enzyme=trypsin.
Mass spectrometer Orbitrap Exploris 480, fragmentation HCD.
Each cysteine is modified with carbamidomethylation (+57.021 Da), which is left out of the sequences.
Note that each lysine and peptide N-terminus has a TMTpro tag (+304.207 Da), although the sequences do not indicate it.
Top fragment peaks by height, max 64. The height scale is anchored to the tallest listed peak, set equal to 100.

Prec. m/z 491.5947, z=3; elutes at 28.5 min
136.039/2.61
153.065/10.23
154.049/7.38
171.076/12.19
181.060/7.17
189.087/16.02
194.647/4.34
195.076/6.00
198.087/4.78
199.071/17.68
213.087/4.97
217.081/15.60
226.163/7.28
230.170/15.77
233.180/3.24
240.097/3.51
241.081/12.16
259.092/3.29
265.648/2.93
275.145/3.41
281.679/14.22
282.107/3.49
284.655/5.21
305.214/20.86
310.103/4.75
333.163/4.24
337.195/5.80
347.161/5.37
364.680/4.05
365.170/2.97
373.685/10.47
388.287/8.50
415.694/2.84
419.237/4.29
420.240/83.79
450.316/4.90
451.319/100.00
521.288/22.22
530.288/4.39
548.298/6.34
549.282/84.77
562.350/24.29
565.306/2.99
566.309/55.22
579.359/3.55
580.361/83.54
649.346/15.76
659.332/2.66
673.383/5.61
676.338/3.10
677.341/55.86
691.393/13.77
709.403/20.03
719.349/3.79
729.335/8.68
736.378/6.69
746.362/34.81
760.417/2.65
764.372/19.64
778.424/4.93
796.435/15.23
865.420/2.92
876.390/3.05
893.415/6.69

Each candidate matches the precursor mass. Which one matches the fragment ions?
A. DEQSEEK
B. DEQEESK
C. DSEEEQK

Answer: A
Number of matched b and y ions: 10 for A, 6 for B and 4 for C.

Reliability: 0.99
Annotated peaks:
* 189.087 = int(SE-CO)
* 199.071 = int(SE-H2O)
* 217.081 = int(SE)
* 226.163 = y1^2
* 241.081 = int(EE-H2O)
* 259.092 = int(EE)
* 281.679 = y2-H2O^2
* 305.214 = intact tag
* 420.240 = b1
* 451.319 = y1
* 521.288 = a2
* 549.282 = b2
* 562.350 = y2-H2O
* 580.361 = y2
* 649.346 = a3
* 659.332 = b3-H2O
* 677.341 = b3
* 691.393 = y3-H2O
* 709.403 = y3
* 736.378 = a4
* 746.362 = b4-H2O
* 764.372 = b4
* 778.424 = y4-H2O
* 796.435 = y4
* 865.420 = a5
* 876.390 = b5-NH3
* 893.415 = b5